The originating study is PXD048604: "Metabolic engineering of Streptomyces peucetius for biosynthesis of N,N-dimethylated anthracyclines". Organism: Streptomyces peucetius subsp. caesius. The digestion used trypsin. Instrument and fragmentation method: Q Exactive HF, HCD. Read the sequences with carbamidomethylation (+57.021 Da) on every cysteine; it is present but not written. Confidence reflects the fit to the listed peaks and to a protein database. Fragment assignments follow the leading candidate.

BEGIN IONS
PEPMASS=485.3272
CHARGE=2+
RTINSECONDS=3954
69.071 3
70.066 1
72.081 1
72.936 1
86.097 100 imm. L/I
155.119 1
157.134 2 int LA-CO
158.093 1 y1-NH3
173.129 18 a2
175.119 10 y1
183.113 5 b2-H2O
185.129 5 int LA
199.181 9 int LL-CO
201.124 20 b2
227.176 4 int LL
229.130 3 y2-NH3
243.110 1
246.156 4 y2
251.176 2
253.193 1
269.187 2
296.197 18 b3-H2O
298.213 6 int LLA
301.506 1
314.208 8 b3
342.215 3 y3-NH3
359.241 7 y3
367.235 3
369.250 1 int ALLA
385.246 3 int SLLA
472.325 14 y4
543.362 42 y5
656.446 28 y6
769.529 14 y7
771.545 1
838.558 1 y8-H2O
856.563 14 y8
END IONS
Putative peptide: ISLLALLAR [favoured, 70%]; alternatively ISLIALLAR [outside chance, 25%]
Mass alone cannot separate the I and L versions.